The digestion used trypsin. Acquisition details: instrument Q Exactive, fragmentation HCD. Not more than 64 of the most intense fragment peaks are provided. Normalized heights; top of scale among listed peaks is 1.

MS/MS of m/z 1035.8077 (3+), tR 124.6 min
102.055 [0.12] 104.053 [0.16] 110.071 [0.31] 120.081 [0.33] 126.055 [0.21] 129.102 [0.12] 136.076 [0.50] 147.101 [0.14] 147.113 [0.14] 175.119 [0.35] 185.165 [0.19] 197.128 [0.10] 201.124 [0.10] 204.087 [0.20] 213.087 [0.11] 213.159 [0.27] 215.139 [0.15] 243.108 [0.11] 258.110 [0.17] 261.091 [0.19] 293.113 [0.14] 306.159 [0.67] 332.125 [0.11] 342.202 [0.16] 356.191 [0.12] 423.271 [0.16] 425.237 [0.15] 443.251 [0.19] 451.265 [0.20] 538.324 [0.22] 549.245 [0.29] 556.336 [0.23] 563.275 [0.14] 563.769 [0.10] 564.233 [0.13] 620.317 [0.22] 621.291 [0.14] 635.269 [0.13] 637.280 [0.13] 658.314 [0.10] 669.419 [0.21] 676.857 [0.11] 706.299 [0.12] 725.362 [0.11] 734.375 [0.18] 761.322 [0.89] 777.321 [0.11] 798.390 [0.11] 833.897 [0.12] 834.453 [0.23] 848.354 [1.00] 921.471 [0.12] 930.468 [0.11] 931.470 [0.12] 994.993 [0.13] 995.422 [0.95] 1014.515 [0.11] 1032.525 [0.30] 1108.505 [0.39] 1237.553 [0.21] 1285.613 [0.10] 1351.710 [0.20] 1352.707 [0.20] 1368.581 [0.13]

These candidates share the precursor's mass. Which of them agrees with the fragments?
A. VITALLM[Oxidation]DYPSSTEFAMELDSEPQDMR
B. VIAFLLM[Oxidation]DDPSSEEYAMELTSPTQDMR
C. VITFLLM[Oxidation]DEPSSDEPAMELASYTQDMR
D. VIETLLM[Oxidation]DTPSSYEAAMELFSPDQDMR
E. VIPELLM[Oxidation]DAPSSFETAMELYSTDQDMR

Option D: VIETLLM[Oxidation]DTPSSYEAAMELFSPDQDMR. Matching the b and y ions to the spectrum gives 4 for A, 4 for B, 4 for C, 16 for D and 4 for E.

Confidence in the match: near certain
Annotation:
m/z 102.055: imm E
m/z 104.053: imm M
m/z 120.081: imm F
m/z 136.076: imm Y
m/z 175.119: y1
m/z 185.165: a2
m/z 197.128: int TL-H2O
m/z 213.087: int PD
m/z 213.159: b2
m/z 215.139: int TL
m/z 261.091: int ME
m/z 293.113: int YE
m/z 306.159: y2
m/z 332.125: int AME
m/z 342.202: b3
m/z 425.237: b4-H2O
m/z 443.251: b4
m/z 538.324: b5-H2O
m/z 549.245: y4
m/z 556.336: b5
m/z 564.233: int PSSYE
m/z 635.269: int PSSYEA
m/z 669.419: b6
m/z 761.322: y6
m/z 848.354: y7
m/z 931.470: b8
m/z 995.422: y8
m/z 1014.515: b9-H2O
m/z 1032.525: b9
m/z 1108.505: y9
m/z 1237.553: y10
m/z 1368.581: y11